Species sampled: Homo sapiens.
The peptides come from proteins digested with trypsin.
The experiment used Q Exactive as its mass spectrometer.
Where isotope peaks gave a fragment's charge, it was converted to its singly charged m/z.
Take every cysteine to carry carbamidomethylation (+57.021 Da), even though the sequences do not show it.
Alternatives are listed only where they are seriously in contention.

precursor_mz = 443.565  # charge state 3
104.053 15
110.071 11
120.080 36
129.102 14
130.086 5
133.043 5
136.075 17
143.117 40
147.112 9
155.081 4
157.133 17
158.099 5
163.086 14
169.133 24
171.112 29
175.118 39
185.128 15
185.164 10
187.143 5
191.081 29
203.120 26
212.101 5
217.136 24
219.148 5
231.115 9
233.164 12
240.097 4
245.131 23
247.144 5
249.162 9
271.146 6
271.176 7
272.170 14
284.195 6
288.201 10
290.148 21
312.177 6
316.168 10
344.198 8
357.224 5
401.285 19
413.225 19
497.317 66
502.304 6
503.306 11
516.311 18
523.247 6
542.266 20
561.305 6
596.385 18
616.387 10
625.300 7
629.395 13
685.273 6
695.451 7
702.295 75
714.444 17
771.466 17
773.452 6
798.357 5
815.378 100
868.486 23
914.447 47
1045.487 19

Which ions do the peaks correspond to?
175.118 is y1, 312.177 is y2, 413.225 is y3, 542.266 is y4, 702.295 is y5, 815.378 is y6, 914.447 is y7, 1045.487 is y8, 523.247 is y8^2, 171.112 is b2, 284.195 is b3, 685.273 is y5-NH3, 798.357 is y6-NH3, 143.117 is a2, 157.133 is internal AL-CO, 185.128 is internal AL, 203.120 is internal MV-CO, 217.136 is internal LM-CO, 231.115 is internal MV, 245.131 is internal LM, 316.168 is internal ALM, 344.198 is internal LMV, 104.053 is imm(M), 110.071 is imm(H), 133.043 is imm(C(cam))

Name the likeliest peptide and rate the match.
VALMVLCETHR
Confidence: 99%
Alternatives: none found

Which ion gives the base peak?
That's y6 at m/z 815.378, in other words the last 6 residues (LCETHR), charge 1+.

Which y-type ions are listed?
y1, y2, y3, y4, y5, y6, y7 and y8.

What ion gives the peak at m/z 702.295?
m/z 702.295 = y5; the last 5 residues (CETHR), charge 1+.

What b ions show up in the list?
b2 and b3.